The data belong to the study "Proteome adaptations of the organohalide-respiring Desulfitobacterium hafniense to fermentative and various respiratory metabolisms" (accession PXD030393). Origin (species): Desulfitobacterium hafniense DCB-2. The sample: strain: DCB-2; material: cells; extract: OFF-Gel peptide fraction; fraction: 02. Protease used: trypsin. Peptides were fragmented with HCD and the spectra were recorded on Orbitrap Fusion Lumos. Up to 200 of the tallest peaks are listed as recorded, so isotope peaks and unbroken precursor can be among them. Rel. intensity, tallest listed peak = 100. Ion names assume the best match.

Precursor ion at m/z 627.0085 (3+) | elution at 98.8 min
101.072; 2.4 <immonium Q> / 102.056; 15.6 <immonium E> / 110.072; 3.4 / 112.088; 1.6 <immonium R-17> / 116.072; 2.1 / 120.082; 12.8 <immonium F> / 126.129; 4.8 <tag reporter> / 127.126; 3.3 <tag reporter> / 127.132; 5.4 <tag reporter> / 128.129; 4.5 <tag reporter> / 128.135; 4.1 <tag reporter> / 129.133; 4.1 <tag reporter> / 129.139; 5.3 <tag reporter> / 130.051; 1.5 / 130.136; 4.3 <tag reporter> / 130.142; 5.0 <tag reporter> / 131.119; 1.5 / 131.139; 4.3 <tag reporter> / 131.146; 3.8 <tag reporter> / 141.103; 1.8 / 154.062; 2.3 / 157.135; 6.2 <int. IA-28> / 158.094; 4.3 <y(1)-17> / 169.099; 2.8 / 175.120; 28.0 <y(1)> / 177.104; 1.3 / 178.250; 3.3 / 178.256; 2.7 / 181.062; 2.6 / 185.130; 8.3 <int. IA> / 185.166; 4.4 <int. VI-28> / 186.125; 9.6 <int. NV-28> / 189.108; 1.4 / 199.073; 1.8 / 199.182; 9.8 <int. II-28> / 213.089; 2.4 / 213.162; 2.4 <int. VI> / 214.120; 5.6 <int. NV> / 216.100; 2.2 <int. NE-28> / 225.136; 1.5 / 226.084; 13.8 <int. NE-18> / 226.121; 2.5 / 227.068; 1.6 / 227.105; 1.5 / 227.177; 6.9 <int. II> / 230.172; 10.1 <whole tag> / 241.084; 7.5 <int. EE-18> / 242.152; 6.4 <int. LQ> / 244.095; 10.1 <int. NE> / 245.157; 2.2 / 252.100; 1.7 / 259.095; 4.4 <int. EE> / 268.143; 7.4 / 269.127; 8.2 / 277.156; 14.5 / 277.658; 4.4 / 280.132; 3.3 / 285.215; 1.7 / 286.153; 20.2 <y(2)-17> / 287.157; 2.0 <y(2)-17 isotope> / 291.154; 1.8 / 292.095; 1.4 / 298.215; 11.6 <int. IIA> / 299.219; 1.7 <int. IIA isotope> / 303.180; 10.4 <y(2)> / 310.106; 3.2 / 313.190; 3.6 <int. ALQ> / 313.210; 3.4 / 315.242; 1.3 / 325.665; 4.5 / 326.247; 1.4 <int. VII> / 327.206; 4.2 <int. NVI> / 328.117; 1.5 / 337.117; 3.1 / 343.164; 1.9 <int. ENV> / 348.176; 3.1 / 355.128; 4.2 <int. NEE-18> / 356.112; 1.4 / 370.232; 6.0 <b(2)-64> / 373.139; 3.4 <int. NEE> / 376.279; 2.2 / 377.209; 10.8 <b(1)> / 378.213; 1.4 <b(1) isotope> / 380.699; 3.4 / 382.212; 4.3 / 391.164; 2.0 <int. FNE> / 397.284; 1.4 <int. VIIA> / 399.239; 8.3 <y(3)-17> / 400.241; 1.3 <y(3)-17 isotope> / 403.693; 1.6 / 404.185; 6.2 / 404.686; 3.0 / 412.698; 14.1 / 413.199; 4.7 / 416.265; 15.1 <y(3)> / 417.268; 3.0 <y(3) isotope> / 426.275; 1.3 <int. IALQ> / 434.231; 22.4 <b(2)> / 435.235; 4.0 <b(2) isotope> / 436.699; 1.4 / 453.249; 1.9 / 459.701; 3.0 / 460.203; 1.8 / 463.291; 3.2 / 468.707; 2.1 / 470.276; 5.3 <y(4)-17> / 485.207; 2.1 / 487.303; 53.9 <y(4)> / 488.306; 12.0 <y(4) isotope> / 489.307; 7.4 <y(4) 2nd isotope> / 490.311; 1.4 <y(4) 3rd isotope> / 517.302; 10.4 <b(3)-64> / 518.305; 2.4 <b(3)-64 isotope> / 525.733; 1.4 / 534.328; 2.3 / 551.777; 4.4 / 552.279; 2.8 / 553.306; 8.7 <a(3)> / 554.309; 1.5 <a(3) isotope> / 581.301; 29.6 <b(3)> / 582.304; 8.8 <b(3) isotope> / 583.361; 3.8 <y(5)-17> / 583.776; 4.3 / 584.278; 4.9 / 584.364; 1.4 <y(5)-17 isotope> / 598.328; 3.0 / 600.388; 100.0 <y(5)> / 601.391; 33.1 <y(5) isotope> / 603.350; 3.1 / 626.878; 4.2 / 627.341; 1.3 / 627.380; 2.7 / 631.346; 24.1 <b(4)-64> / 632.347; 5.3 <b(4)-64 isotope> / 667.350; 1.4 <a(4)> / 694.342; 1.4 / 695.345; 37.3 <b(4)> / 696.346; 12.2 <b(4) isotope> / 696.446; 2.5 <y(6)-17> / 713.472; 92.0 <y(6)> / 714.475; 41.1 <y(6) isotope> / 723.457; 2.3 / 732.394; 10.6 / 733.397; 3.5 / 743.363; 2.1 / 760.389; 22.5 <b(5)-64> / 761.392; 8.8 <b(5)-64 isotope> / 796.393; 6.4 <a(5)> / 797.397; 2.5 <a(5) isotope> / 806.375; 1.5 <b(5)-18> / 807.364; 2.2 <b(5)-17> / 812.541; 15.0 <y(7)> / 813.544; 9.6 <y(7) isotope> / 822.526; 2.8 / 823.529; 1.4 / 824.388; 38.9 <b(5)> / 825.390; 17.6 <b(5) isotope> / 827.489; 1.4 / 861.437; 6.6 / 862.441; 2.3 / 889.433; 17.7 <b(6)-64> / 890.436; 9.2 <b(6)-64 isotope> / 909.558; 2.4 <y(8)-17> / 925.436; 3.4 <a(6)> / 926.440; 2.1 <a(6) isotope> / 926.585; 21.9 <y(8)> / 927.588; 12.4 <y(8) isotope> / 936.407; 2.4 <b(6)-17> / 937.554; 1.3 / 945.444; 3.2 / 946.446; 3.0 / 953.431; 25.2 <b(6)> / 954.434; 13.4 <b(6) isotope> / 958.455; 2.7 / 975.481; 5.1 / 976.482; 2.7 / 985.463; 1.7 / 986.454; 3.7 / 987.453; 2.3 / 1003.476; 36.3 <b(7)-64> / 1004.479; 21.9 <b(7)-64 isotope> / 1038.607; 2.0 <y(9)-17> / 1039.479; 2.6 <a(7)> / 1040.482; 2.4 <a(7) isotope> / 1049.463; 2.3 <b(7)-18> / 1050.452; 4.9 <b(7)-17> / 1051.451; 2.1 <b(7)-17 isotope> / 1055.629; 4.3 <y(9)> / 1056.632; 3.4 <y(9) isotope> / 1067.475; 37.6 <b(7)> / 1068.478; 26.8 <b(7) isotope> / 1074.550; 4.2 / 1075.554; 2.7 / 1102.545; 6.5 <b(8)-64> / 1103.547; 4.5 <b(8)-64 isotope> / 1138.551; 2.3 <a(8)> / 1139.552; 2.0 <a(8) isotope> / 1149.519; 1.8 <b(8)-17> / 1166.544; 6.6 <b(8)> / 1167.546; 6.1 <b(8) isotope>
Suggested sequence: [+229.1629]-M[+15.9949]GFNEENVIIALQR (prob. 99%)
PTMs: a TMT 6/10/11-plex tag on the N-terminus and oxidation on M1 | Monoisotopic mass: 1877.9872 Da | Share of listed intensity explained: 83% | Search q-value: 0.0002 | Taxon: Desulfitobacterium hafniense | Precursor neutral mass: 1878.004 Da | Order not fixed by the main ion series: none